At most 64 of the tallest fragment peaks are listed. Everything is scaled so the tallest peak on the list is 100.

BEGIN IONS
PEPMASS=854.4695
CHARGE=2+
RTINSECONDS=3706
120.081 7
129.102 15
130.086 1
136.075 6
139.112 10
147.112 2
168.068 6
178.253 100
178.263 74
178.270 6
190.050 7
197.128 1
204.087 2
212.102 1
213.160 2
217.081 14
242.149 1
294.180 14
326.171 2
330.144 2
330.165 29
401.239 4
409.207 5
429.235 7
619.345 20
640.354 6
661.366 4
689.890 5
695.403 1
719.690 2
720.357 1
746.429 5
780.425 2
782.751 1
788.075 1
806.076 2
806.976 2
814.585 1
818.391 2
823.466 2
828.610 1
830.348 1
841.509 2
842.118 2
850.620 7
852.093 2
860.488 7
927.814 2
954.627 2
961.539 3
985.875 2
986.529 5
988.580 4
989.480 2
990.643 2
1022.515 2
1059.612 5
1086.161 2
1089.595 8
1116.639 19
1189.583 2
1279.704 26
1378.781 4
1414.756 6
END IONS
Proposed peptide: SELVYGAKLQPLDFK (high)
Modified residues: none
Elemental formula: C80H126N18O23
Theoretical neutral mass: 1706.9243 Da
Precursor error: +0.1 ppm
Explained intensity: 47%
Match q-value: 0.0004
Taxon: Homo sapiens
Measured neutral mass: 1706.924 Da
Order not fixed by the main ion series: S1-E2, P11-L12
Matched peaks: 147.112 -> y1; 294.180 -> y2; 409.207 -> y3; 619.345 -> y5; 860.488 -> y7; 988.580 -> y8; 1059.612 -> y9; 1116.639 -> y10; 1279.704 -> y11; 640.354 -> y11 2+; 1378.781 -> y12; 689.890 -> y12 2+; 746.429 -> y13 2+; 217.081 -> b2; 330.165 -> b3; 429.235 -> b4; 720.357 -> b7; 961.539 -> b9; 1089.595 -> b10; 1414.756 -> b13; 129.102 -> y1-H2O; 130.086 -> y1-NH3; 401.239 -> a4; 213.160 -> internal-LV; 242.149 -> internal-LQ; 326.171 -> internal-PLD; 120.081 -> imm. F; 136.075 -> imm. Y

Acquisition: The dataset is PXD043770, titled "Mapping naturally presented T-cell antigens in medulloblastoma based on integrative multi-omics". The specimen is from Homo sapiens. Sample details: material: brain tumor tissue; clinical group: medulloblastoma; extract: HLA class II immunoprecipitation (Tü39 and L243). Digestion: none; peptides measured without protease treatment. Instrument used: Orbitrap Fusion Lumos. Fragmentation used: HCD.